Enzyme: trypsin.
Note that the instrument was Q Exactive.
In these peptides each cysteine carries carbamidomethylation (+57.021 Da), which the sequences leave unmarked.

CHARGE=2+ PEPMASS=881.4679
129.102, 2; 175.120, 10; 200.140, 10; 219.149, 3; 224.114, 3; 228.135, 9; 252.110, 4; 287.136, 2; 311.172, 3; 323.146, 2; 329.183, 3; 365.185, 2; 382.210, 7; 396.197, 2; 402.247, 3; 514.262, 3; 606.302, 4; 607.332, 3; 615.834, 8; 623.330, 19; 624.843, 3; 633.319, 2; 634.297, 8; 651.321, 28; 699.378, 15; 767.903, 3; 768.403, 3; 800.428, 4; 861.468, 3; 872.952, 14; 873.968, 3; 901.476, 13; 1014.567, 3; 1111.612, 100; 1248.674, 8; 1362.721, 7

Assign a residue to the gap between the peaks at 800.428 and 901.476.
The gap is 101.048, which matches threonine (T), residue mass 101.048.

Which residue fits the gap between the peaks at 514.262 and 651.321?
The difference is 137.059, which corresponds to histidine (H), residue mass 137.059.

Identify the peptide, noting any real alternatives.
NLTANHPITTPAELNR, very strong, 99%

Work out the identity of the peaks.
| m/z | ion |
|---|---|
| 175.120 | y1 |
| 402.247 | y3 |
| 699.378 | y6 |
| 800.428 | y7 |
| 901.476 | y8 |
| 1014.567 | y9 |
| 1111.612 | y10 |
| 1248.674 | y11 |
| 624.843 | y11²⁺ |
| 1362.721 | y12 |
| 767.903 | y14²⁺ |
| 228.135 | b2 |
| 329.183 | b3 |
| 514.262 | b5 |
| 651.321 | b6 |
| 861.468 | b8 |
| 615.834 | y11-H2O²⁺ |
| 311.172 | b3-H2O |
| 382.210 | b4-H2O |
| 633.319 | b6-H2O |
| 634.297 | b6-NH3 |
| 200.140 | a2 |
| 623.330 | a6 |
| 872.952 | p-NH3²⁺ |
| 224.114 | internal NH-CO |
| 252.110 | internal NH |
| 287.136 | internal TAN |
| 323.146 | internal ANH |
| 768.403 | y14²⁺+i |

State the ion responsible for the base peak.
That's y10 at m/z 1111.612, in other words the last 10 residues (PITTPAELNR), charge 1+.

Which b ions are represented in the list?
b2, b3, b5, b6 and b8.

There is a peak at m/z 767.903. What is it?
At m/z 767.903 the ion is y14²⁺, which denotes the last 14 residues (TANHPITTPAELNR), charge 2+.

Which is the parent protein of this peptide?
TRAP dicarboxylate transporter, DctP subunit (Pden_5066, A1BC82), residues 153 to 168.